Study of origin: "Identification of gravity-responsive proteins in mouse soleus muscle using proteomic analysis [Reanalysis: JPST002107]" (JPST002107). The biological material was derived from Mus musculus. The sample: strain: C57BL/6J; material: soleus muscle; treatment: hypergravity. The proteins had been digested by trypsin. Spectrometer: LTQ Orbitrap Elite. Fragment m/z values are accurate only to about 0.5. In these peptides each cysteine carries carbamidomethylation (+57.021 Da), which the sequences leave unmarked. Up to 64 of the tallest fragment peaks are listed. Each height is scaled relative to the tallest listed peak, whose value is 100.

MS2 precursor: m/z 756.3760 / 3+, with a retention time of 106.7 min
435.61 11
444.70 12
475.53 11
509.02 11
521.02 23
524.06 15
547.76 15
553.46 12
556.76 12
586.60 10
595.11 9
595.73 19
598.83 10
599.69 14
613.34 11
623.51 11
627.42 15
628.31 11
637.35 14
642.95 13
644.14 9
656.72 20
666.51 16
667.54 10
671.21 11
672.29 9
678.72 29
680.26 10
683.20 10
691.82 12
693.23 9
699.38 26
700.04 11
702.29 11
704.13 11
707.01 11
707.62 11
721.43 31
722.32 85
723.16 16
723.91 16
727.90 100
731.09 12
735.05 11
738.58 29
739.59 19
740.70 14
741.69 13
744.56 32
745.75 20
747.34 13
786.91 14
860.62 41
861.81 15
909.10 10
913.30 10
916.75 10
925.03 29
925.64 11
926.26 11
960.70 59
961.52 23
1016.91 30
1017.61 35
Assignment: SFIAEFMESLQDPDLNVRR
Assignment confidence: near certain
Formula: C99H155N27O32S; Precursor error: +0.4 ppm; Matched intensity: 17%; Organism: Mus musculus; Neutral mass: 2266.106 Da; Order taken from the database: S1-I3, E8-S9, Q11-D12, P13-R19
Peak identities: y9 2+ at 556.76 | y10 2+ at 613.34 | b12 2+ at 700.04 | y12 2+ at 721.43 | y13 2+ at 786.91 | y14 2+ at 860.62 | y15 2+ at 925.03 | y16 2+ at 960.70